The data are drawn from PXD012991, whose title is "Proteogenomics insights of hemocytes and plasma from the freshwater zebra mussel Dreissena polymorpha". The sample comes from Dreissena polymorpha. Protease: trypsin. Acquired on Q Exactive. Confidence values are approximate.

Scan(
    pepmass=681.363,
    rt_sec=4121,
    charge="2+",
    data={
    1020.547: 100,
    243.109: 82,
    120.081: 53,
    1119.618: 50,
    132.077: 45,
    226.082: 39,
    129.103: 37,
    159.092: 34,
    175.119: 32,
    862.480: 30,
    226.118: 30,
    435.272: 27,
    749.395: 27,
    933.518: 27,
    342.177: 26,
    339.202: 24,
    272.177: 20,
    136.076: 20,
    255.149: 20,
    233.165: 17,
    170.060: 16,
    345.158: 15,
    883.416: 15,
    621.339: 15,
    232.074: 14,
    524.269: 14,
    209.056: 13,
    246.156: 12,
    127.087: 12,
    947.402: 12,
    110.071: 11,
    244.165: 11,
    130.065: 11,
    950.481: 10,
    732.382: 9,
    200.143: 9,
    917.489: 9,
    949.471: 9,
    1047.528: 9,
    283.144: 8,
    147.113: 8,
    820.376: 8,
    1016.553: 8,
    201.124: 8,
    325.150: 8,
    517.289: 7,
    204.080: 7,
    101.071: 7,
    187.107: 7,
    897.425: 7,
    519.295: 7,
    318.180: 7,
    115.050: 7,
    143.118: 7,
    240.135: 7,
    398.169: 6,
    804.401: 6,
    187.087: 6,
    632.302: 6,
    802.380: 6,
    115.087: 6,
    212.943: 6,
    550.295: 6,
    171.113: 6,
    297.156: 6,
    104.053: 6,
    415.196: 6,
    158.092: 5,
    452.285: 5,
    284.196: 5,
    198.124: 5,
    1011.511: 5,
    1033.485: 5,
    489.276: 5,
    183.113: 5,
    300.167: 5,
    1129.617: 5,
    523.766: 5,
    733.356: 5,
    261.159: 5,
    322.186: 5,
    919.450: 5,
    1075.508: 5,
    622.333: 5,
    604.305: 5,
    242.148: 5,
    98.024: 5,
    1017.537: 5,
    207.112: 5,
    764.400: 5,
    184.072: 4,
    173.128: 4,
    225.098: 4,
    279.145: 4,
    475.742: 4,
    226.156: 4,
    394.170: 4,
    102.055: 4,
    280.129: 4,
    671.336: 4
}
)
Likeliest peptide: NQVSALQADLFR
Confidence in the match: 99%
Alternatives: none found
Modified residues: none | Chemical formula: C59H96N18O19 | Monoisotopic mass: 1360.7099 Da | Intensity explained: 44% | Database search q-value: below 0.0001 | Stretches of unproven order: N1-Q2
Peak identities: y1 at 175.119, y2 at 322.186, y3 at 435.272, y4 at 550.295, y5 at 621.339, y6 at 749.395, y7 at 862.480, y8 at 933.518, y9 at 1020.547, y10 at 1119.618, b2 at 243.109, b3 at 342.177, y1-NH3 at 158.092, y5-NH3 at 604.305, b2-H2O at 225.098, b2-NH3 at 226.082, b3-NH3 at 325.150, int. VS at 187.107, int. LF-CO at 233.165, int. LQ at 242.148, int. LF at 261.159, imm Q at 101.071, imm F at 120.081